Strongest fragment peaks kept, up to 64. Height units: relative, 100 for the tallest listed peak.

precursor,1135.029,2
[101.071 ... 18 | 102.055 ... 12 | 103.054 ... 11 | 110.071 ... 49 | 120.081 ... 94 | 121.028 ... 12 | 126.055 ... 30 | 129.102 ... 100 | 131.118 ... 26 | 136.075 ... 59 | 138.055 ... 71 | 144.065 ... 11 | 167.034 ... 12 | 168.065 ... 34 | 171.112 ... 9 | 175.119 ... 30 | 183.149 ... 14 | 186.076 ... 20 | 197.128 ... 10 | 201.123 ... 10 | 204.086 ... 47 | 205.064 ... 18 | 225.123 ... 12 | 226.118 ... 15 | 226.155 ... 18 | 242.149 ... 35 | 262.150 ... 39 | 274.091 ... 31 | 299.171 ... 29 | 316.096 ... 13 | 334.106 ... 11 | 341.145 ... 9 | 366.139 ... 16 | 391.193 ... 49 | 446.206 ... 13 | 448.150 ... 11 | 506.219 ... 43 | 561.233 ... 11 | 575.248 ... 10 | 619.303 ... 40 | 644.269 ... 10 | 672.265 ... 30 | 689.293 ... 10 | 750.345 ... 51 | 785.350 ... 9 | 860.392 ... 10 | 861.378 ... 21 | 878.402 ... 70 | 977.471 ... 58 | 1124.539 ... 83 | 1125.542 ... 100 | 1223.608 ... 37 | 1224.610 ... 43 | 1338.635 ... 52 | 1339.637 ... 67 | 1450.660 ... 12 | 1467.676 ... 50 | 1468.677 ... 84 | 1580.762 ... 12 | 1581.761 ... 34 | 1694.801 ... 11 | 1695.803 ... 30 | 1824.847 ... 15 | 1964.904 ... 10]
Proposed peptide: LQGM(ox)ENLEDVFVQMLDESR (0.99)
Chemical formula: C95H153N25O35S2
Matched intensity: 64%
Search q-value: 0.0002
Precursor neutral mass: 2268.043 Da
Order taken from the database: L1-Q2
Labelled peaks:
  101.07 imm. Q
  102.06 imm. E
  120.08 imm. F
  175.12 y1
  205.06 internal GM(ox)
  225.12 b2-NH3
  242.15 b2
  262.15 y2
  299.17 b3
  316.10 internal GM(ox)E-H2O
  334.11 internal GM(ox)E
  391.19 y3
  446.21 b4
  448.15 internal GM(ox)EN
  506.22 y4
  575.25 b5
  619.30 y5
  672.27 b6-NH3
  689.29 b6
  750.35 y6
  785.35 b7-NH3
  860.39 y7-H2O
  861.38 y7-NH3
  878.40 y7
  977.47 y8
  1124.54 y9
  1125.54 y9 isotope
  1223.61 y10
  1224.61 y10 isotope
  1338.64 y11
  1339.64 y11 isotope
  1450.66 y12-NH3
  1467.68 y12
  1468.68 y12 isotope
  1580.76 y13
  1694.80 y14

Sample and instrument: Protein cleavage by trypsin. Mass spectrometer used: Q Exactive HF-X.